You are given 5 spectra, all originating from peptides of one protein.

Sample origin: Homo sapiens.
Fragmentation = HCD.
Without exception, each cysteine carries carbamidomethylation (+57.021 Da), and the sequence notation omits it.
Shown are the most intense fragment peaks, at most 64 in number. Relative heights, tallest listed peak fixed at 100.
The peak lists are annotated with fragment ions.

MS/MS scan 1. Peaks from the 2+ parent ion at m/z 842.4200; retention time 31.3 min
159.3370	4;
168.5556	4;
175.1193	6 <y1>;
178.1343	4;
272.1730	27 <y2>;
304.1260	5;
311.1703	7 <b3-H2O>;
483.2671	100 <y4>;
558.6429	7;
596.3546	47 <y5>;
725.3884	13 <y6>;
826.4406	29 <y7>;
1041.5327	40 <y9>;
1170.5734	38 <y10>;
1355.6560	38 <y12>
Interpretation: LSQGQESQTELPNPR, probability 99%

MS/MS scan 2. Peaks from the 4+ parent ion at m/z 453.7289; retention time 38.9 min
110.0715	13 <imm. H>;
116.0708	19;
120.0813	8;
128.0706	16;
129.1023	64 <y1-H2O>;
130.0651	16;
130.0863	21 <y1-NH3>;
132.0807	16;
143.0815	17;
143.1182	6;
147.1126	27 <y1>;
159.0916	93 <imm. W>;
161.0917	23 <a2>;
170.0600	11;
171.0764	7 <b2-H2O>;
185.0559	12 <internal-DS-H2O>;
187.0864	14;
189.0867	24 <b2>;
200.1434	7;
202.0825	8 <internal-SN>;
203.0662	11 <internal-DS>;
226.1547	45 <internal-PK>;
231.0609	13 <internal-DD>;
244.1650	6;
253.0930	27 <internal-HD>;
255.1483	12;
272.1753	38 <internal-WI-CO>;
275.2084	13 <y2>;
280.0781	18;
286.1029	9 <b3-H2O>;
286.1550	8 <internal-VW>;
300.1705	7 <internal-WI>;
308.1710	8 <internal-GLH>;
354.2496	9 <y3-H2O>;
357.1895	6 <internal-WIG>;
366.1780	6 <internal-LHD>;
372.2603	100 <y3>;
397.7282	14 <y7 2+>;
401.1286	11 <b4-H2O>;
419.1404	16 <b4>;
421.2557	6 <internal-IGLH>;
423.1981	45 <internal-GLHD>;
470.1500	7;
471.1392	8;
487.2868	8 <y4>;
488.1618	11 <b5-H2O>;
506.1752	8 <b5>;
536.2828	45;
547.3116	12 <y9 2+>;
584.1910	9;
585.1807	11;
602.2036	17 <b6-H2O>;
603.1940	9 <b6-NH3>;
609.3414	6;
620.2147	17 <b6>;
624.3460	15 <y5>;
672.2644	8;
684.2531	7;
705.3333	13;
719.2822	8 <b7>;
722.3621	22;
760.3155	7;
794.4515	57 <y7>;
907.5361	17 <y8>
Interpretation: STDDSNVWIGLHDPKK, probability 99%

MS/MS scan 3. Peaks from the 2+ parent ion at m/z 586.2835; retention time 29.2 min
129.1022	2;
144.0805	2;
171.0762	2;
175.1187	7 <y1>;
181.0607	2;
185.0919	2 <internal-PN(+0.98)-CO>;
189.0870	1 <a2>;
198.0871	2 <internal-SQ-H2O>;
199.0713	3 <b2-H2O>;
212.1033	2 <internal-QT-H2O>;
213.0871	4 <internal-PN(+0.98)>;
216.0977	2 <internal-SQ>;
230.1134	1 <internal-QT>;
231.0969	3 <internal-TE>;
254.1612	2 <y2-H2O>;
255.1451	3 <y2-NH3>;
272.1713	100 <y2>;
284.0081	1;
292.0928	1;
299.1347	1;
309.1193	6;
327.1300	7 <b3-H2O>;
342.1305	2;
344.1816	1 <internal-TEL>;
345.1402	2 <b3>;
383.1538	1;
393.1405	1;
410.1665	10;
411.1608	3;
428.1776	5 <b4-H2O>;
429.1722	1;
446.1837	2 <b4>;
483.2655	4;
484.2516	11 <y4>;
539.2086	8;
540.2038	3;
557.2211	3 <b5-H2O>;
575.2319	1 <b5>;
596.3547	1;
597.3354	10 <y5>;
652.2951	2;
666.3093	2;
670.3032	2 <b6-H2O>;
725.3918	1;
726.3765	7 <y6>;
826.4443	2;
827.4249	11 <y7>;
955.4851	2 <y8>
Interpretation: ESQTELPN(+0.98)PR, probability 99%

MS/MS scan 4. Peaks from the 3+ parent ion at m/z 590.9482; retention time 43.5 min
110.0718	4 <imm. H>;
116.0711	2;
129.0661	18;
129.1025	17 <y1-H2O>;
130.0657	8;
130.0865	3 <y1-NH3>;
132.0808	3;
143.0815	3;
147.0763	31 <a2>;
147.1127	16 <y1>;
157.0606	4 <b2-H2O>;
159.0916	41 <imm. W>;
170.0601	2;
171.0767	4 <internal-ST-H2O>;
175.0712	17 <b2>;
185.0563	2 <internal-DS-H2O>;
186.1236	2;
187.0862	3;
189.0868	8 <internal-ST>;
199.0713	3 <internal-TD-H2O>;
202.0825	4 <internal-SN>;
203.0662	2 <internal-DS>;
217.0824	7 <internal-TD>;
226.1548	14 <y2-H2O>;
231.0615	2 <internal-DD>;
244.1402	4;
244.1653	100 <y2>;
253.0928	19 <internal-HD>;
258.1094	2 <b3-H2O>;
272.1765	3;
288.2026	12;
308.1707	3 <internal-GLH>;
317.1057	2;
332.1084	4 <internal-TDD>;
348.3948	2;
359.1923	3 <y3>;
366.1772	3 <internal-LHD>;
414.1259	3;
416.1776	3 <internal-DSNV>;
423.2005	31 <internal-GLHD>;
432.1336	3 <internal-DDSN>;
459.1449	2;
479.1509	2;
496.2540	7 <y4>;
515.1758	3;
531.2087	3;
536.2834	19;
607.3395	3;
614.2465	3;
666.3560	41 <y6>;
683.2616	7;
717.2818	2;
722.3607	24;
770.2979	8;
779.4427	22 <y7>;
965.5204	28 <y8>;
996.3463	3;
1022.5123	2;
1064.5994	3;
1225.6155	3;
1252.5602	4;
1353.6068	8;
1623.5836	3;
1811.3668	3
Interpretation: SSTDDSNVWIGLHDPK, probability 99%

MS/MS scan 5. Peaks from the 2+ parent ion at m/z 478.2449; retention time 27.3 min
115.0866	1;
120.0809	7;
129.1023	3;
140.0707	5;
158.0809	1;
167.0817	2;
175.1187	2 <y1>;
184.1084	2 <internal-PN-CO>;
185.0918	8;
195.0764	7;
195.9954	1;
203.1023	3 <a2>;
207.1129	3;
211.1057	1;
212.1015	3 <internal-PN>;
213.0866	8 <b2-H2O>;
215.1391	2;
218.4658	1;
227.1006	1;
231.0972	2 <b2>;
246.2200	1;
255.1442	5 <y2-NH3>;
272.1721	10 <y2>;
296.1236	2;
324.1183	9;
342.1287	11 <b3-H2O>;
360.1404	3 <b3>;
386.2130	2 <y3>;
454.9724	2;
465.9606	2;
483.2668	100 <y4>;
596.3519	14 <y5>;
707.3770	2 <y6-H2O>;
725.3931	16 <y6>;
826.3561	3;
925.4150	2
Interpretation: Q(+0.98)TELPNPR, probability 99%

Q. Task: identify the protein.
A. Lithostathine-1-beta (REG1B, P48304).

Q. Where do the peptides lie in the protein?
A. LSQGQESQTELPNPR (19-33), ESQTELPNPR (24-33), QTELPNPR (26-33), SSTDDSNVWIGLHDPK (91-106), STDDSNVWIGLHDPKK (92-107).

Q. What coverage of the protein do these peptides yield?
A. They cover 19% of the protein, 32 of its 166 residues.